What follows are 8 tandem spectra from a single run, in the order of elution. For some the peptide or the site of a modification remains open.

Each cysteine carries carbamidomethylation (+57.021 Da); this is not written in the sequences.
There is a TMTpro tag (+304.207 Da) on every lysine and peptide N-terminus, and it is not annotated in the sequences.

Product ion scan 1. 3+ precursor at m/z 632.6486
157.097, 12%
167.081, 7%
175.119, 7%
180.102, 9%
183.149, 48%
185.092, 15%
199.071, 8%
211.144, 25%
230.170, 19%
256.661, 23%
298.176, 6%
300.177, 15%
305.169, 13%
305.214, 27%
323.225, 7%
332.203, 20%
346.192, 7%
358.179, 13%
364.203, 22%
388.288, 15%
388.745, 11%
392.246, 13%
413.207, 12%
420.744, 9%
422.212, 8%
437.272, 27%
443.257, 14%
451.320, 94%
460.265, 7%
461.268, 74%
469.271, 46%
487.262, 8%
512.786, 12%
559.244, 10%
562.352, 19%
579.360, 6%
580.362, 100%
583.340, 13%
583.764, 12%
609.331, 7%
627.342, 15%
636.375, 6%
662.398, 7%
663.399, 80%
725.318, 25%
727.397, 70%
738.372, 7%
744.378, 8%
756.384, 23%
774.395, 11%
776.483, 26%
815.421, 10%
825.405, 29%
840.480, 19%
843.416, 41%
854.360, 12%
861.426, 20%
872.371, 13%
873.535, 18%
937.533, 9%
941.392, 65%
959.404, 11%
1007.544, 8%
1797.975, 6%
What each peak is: 451.320 y1 +K | 580.362 y2 +E | 727.397 y3 +M(+15.99) | 364.203 y3++ | 840.480 y4 +L | 420.744 y4++ | 937.533 y5 +P | 469.271 y5++ | 512.786 y6++ +S | 392.246 b1 +S | 559.244 b2 +S(+79.97) | 872.371 b5 +PSE | 959.404 b6 +S | 562.352 y2-H2O | 663.399 y3-CH4SO | 332.203 y3-CH4SO++ | 776.483 y4-CH4SO | 388.745 y4-CH4SO++ | 873.535 y5-CH4SO | 437.272 y5-CH4SO++ | 460.265 y5-H2O++ | 1007.544 y6-NH3 | 461.268 b2-H3PO4 | 725.318 b4-H2O | 774.395 b5-H3PO4 | 854.360 b5-H2O | 861.426 b6-H3PO4 | 941.392 b6-H2O | 157.097 int. PS-CO | 167.081 int. PS-H2O | 183.149 int. PL-CO | 185.092 int. PS | 211.144 int. PL | 298.176 int. SPL | 358.179 int. PLM(+15.99) | 305.214 tag ion
Best match: SS(+79.97)PSESPLM(+15.99)EK
Probability: 0.99
Other contenders: none
Precursor mass error: -0.2 ppm | From protein: Sodium-dependent phosphate transporter 1 (Slc20a1, Q61609) | Species: Mus musculus

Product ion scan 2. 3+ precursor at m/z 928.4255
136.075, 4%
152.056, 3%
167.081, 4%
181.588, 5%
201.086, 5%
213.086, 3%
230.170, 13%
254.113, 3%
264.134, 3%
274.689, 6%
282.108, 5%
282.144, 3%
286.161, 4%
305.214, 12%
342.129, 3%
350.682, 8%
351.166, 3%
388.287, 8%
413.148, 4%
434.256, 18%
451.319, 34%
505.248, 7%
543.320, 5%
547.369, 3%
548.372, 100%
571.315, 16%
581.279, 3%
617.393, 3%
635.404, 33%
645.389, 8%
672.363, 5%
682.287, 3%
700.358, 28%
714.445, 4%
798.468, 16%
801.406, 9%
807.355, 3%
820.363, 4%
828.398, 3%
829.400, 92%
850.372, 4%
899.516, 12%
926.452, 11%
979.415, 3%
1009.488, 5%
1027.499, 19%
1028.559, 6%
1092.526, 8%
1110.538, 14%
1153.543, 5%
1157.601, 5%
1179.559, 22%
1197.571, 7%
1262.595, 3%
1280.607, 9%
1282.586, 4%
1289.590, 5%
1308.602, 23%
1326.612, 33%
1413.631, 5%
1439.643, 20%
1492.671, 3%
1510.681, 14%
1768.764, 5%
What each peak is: 451.319 y1 +K | 548.372 y2 +P | 274.689 y2++ | 635.404 y3 +S | 798.468 y4 +Y | 899.516 y5 +T | 1028.559 y6 +E | 1157.601 y7 +E | 434.256 b1 +E | 571.315 b2 +H | 286.161 b2++ | 700.358 b3 +E | 350.682 b3++ | 829.400 b4 +E | 926.452 b5 +P | 1027.499 b6 +T | 617.393 y3-H2O | 1009.488 b6-H2O | 505.248 b6-H2O++ | 1110.538 b7-H2O | 1197.571 b8-H3PO4 | 1326.612 b9-H3PO4 | 543.320 a2 | 672.363 a3 | 801.406 a4 | 201.086 int. AE | 136.075 Imm-Y | 305.214 tag ion
Best match: EHEEPTTS(+79.97)EMAEETYSPK
Probability: 0.55
Other contenders: EHEEPT(+79.97)TSEMAEETYSPK, 0.25; EHEEPTT(+79.97)SEMAEETYSPK, 0.15
From protein: Insulin-like growth factor-binding protein 5 (Igfbp5, Q07079) | Species: Mus musculus

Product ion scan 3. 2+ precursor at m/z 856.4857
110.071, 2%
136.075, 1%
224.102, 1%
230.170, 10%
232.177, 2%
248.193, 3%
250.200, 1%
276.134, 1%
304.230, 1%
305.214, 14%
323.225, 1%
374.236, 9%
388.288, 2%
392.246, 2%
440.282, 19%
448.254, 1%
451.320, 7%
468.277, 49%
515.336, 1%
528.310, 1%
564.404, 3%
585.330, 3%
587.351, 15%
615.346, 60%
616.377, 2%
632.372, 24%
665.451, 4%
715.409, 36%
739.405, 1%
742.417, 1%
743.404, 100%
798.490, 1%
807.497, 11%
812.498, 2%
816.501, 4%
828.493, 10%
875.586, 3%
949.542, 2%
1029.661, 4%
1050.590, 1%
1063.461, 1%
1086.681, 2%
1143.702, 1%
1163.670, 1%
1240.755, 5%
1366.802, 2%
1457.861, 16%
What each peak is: 451.320 y1 +K | 564.404 y2 +L | 665.451 y3 +T | 875.586 y5 +PL | 1029.661 y7 +PG | 515.336 y7++ | 1086.681 y8 +G | 1143.702 y9 +G | 1240.755 y10 +P | 528.310 b3-H3PO4 | 585.330 b4-H3PO4 | 739.405 b6-H3PO4 | 949.542 b8-H3PO4 | 1050.590 b9-H3PO4 | 1163.670 b10-H3PO4 | 807.497 precursor-H3PO4++ | 305.214 tag ion
Best match: S(+79.97)PGGPGPLTLK
Probability: 0.90
Other contenders: none
Precursor mass error: +0.1 ppm | From protein: Zyxin (Zyx, Q62523) | Species: Mus musculus

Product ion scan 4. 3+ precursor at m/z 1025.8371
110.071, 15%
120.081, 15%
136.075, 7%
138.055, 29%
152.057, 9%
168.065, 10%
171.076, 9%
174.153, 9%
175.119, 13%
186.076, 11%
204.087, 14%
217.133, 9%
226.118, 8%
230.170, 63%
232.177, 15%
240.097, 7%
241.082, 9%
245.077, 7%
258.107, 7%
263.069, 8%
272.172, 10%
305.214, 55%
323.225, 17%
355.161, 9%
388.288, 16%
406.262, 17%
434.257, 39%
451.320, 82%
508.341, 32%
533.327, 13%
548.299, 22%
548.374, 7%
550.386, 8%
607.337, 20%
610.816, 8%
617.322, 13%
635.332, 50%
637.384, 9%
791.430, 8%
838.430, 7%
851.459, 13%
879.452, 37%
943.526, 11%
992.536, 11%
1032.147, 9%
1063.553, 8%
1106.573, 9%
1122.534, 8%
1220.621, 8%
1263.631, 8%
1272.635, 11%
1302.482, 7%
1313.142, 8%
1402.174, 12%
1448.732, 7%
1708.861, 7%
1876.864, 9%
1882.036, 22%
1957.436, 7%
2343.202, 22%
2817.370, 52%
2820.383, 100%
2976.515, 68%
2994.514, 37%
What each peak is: 451.320 y1 +K | 508.341 y2 +G | 637.384 y3 +E | 434.257 b1 +E | 548.299 b2 +N | 635.332 b3 +S | 879.452 b5 +PF | 992.536 b6 +I | 1106.573 b7 +N | 1220.621 b8 +N | 1448.732 b10 +VE | 2343.202 y17-H3PO4 | 1272.635 y19-H3PO4++ | 617.322 b3-H2O | 406.262 a1 | 607.337 a3 | 851.459 a5 | 120.081 Imm-F | 136.075 Imm-Y | 305.214 tag ion
Best match: ENSPFINNVEVERES(+79.97)YFEGK
Probability: 0.85
Other contenders: ENSPFINNVEVERESY(+79.97)FEGK, 0.10
Precursor mass error: +0.4 ppm

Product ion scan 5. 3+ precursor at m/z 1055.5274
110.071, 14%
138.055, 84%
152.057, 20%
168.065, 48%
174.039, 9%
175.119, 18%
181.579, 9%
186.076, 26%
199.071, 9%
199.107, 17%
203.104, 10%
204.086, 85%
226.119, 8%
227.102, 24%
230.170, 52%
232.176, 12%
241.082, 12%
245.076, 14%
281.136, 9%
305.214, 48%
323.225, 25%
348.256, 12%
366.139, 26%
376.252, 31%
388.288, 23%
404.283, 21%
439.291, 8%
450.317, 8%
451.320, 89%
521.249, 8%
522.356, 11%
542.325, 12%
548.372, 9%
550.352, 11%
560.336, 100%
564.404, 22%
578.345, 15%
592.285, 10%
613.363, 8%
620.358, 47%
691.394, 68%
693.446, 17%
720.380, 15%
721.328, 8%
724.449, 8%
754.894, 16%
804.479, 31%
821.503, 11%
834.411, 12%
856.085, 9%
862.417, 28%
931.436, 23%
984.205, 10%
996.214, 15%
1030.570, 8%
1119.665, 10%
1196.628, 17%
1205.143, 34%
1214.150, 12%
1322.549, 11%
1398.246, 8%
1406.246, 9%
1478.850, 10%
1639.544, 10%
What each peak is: 451.320 y1 +K | 564.404 y2 +L | 693.446 y3 +E | 821.503 y4 +Q | 1119.665 y7 +ANL | 560.336 y7++ | 376.252 b1 +A | 578.345 b3 +TT | 720.380 b11++ | 804.479 y4-NH3 | 754.894 b12-H3PO4++ | 348.256 a1 | 550.352 a3 | 305.214 tag ion
Best match: ATTPPNQGRPDS(+79.97)PVY(+79.97)ANLQELK
Probability: 0.85
Other contenders: none
Precursor mass error: +0.1 ppm | From protein: Rho GTPase-activating protein 12 (Arhgap12, Q8C0D4) | Species: Mus musculus

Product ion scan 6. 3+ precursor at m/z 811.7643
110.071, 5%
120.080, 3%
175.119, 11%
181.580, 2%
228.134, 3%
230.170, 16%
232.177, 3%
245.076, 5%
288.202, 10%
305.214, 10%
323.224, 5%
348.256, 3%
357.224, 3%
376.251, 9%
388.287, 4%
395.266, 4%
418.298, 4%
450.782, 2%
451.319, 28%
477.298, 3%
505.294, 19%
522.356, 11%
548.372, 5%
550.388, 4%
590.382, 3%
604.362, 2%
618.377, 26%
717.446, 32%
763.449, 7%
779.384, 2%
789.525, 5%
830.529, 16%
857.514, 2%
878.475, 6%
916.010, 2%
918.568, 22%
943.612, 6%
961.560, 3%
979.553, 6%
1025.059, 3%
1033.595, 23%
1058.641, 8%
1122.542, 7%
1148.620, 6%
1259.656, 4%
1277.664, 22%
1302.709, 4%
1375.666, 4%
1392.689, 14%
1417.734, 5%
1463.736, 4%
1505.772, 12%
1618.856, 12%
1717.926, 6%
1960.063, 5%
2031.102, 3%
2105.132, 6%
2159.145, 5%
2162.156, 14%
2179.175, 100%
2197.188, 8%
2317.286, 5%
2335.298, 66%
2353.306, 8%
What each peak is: 175.119 y1 +R | 288.202 y2 +L | 376.251 b1 +A | 505.294 b2 +E | 618.377 b3 +L | 717.446 b4 +V | 830.529 b5 +L | 943.612 b6 +I | 1058.641 b7 +D | 1302.709 b9 +ED | 1417.734 b10 +D | 357.224 y3-H3PO4 | 789.525 y4-H3PO4 | 395.266 y4-H3PO4++ | 918.568 y5-H3PO4 | 1033.595 y6-H3PO4 | 1148.620 y7-H3PO4 | 1277.664 y8-H3PO4 | 1392.689 y9-H3PO4 | 1505.772 y10-H3PO4 | 1618.856 y11-H3PO4 | 1717.926 y12-H3PO4 | 916.010 y13-H3PO4++ | 1960.063 y14-H3PO4 | 348.256 a1 | 477.298 a2 | 590.382 a3 | 245.076 int. DE | 305.214 tag ion
Best match: AELVLIDEDDEKS(+79.97)LR
Probability: 0.99
Other contenders: none
Precursor mass error: +0.6 ppm | From protein: Isoform 7 of PALM2-AKAP2 fusion protein (Pakap, O54931-7) | Species: Mus musculus

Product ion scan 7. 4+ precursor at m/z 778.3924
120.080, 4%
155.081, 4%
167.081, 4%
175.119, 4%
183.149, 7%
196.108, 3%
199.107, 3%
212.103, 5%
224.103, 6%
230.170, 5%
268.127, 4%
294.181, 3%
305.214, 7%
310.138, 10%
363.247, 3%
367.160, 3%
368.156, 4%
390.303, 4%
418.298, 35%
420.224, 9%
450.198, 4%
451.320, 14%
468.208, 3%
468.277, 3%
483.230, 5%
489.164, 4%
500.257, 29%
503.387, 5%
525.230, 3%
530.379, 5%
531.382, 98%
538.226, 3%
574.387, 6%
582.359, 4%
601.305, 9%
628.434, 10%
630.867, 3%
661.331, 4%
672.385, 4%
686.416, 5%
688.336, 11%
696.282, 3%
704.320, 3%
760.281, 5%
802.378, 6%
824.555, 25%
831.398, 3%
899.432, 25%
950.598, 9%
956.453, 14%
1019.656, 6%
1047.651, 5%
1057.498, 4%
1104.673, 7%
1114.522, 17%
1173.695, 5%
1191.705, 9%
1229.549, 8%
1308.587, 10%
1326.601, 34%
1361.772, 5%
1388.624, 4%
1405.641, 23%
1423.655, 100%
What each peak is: 175.119 y1 +R | 500.257 y4 +PNN | 601.305 y5 +T | 688.336 y6 +S | 802.378 y7 +N | 899.432 y8 +P | 956.453 y9 +G | 1057.498 y10 +T | 1114.522 y11 +G | 1229.549 y12 +D | 1326.601 y13 +P | 1423.655 y14 +P | 418.298 b1 +L | 531.382 b2 +I | 628.434 b3 +P | 824.555 b5 +PV | 483.230 y4-NH3 | 1308.587 y13-H2O | 1405.641 y14-H2O | 950.598 b7-H3PO4 | 1047.651 b8-H3PO4 | 1104.673 b9-H3PO4 | 1191.705 b10-H3PO4 | 390.303 a1 | 503.387 a2 | 155.081 int. PG | 199.107 int. TP | 212.103 int. PN | 294.181 int. PPV | 310.138 int. PPD | 367.160 int. PPDG | 468.208 int. PPDGT | 525.230 int. PPDGTG | 305.214 tag ion
Best match: LIPPVGS(+79.97)PGSSTPLPPDGTGPNSTPNNR
Probability: 0.95
Other contenders: none
Precursor mass error: -0.0 ppm | From protein: B-cell CLL/lymphoma 9 protein (Bcl9, Q9D219) | Species: Mus musculus

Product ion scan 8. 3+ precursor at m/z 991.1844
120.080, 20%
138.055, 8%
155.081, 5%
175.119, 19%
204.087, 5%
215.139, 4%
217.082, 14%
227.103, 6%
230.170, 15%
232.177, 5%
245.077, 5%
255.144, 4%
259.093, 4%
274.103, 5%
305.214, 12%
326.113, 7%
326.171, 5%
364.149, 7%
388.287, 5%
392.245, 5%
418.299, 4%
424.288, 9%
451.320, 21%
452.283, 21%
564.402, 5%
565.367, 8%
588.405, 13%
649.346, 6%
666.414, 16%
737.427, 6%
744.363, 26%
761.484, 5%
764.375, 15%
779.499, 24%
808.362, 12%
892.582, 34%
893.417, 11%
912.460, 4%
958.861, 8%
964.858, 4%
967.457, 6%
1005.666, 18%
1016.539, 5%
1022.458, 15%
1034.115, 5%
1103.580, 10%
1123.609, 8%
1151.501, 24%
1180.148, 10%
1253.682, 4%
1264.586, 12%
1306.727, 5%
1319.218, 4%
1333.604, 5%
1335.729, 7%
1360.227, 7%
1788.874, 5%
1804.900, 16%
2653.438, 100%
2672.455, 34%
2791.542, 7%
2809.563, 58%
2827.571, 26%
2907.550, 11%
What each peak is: 175.119 y1 +R | 808.362 y7 | 452.283 b1 +F | 565.367 b2 +I | 666.414 b3 +T | 779.499 b4 +L | 892.582 b5 +L | 1005.666 b6 +L | 744.363 y7-CH4SO | 761.484 b4-H2O | 424.288 a1 | 120.080 Imm-F | 305.214 tag ion
Best match: FITLLLPGGAQTAVRPGS(+79.97)PSTSNM(+15.99)R
Probability: 0.80
Other contenders: FITLLLPGGAQT(+79.97)AVRPGSPSTSNM(+15.99)R, 0.05
From protein: Transformation/transcription domain-associated protein (Trrap, A0A1D5RLL4) | Species: Mus musculus

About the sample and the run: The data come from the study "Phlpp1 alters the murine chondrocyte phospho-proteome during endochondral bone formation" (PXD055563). Taxon: Mus musculus. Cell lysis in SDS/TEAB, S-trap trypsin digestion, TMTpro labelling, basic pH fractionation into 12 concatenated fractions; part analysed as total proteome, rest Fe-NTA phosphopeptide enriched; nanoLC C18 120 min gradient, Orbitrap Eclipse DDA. Sample details: material: chondrocytes; extract: phosphopeptide enriched (Fe-NTA); fraction: 04. Protease for the digest: trypsin.